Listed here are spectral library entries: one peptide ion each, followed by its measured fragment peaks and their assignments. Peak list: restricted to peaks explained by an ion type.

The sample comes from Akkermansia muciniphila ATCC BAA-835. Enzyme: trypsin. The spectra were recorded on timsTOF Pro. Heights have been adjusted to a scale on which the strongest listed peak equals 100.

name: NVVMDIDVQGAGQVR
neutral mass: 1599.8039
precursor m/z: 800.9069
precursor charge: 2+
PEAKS
214.121  21 <b2>
313.187  24 <b3>
346.140  17 <int. VMD>
444.230  21 <b4>
559.256  27 <b5>
587.325  29 <y6>
672.341  16 <b6>
715.383  35 <y7>
787.359  19 <b7>
791.902  20 <prec-H2O++>
814.438  24 <y8>
886.435  7 <b8>
929.477  69 <y9>
1157.598  12 <y11>
1288.629  9 <y12>
1387.697  36 <y13>
1600.807  100 <prec>
Chance of being right: 99%

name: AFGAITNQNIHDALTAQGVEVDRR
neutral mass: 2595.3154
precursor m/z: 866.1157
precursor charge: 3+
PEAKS
276.134  2 <b3>
319.176  1 <a4>
331.219  1 <y2>
347.171  3 <b4>
432.259  1 <a5>
460.254  2 <b5>
1314.711  1 <y12>
1566.795  2 <y14>
1679.878  1 <y15>
1793.920  3 <y16>
1921.980  3 <y17>
2036.024  5 <y18>
2119.054  1 <y19-H2O>
2137.072  15 <y19>
2250.156  7 <y20>
2321.190  2 <y21>
2360.184  1 <y22-H2O>
2378.214  13 <y22>
2525.280  3 <y23>
2596.323  100 <prec>
Chance of being right: 90%

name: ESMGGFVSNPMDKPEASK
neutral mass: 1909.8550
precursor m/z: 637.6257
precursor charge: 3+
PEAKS
217.081  8 <b2>
305.186  4 <y3>
330.107  7 <b3-H2O>
387.131  17 <b4-H2O>
444.154  14 <b5-H2O>
501.750  6 <y9++>
531.274  11 <y5>
550.257  5 <y10-NH3++>
558.771  13 <y10++>
565.597  14 <y16+++>
591.217  18 <b6-H2O>
593.772  3 <y11-NH3++>
609.226  4 <b6>
651.819  24 <y12++>
659.369  7 <y6>
690.290  6 <b7-H2O>
774.394  7 <y7>
905.425  6 <y8>
1002.492  14 <y9>
1203.561  34 <y11>
1285.605  5 <y12-NH3>
1302.631  43 <y12>
1449.697  30 <y13>
1506.722  38 <y14>
1563.738  100 <y15>
1694.775  31 <y16>
1781.820  10 <y17>
1910.857  15 <prec>
Chance of being right: 99%

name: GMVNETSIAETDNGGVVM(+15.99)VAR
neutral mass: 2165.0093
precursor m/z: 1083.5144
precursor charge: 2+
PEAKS
345.223  4 <y3>
591.323  3 <y5>
604.275  2 <a6>
632.265  6 <b6>
701.277  4 <b7-H2O>
724.366  1 <y14++>
804.436  4 <y8>
814.374  3 <b8-H2O>
815.365  11 <b8-NH3>
832.375  6 <b8>
886.411  3 <b9-NH3>
903.421  7 <b9>
918.460  2 <y9>
939.929  2 <y18++>
1032.459  4 <b10>
1033.514  2 <y10>
1134.542  2 <y11>
1263.619  1 <y12>
2166.006  100 <prec>
Chance of being right: 99%

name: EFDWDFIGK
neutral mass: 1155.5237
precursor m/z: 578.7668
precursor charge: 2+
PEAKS
204.136  9 <y2>
249.123  30 <a2>
259.107  15 <b2-H2O>
263.103  12 <int. FD>
274.118  11 <int. DW-CO>
277.122  5 <b2>
302.113  15 <int. DW>
317.219  29 <y3>
374.133  16 <b3-H2O>
376.186  4 <int. DFI>
392.144  4 <b3>
417.139  36 <int. DWD>
449.179  11 <int. FDW>
464.285  43 <y4>
560.212  26 <b4-H2O>
564.206  20 <int. FDWD>
569.770  3 <prec-H2O++>
675.239  44 <b5-H2O>
693.249  6 <b5>
748.371  7 <y6-NH3>
765.392  7 <y6>
822.307  5 <b6-H2O>
840.319  4 <b6>
862.410  5 <y7-H2O>
880.418  100 <y7>
1009.467  3 <y8-H2O>
1027.487  17 <y8>
1156.522  6 <prec>
Chance of being right: 99%